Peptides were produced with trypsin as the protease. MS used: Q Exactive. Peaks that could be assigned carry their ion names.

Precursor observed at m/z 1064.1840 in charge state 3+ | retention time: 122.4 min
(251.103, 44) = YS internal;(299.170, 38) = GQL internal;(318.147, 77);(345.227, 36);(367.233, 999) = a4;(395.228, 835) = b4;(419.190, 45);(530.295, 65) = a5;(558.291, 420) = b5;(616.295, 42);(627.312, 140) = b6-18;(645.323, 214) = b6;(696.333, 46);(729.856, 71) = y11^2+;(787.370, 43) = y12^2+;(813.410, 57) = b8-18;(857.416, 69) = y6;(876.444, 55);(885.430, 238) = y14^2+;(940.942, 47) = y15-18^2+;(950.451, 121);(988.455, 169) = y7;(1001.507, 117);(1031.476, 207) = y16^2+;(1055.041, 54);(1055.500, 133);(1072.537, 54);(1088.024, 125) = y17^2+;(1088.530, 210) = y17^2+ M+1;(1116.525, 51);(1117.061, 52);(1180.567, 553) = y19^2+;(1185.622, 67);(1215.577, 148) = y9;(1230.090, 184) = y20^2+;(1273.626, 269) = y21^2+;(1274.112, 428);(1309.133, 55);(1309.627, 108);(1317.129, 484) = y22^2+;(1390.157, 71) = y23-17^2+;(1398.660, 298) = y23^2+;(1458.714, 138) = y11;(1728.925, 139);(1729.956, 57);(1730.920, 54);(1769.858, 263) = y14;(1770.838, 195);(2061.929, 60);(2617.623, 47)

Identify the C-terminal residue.
Lysine, i.e. K.

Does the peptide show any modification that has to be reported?
Yes. Modification list: cyclisation to pyroglutamate on the N-terminus.

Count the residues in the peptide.
27 amino acid residues.

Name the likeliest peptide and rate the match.
[Gln->pyro-Glu]-QLGIYSSVGQLYEPVDKDQVMFYREDK - very high, 99%

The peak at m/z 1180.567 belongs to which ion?
m/z 1180.567 is labelled y19^2+, which refers to the last 19 residues (GQLYEPVDKDQVMFYREDK), charge 2+.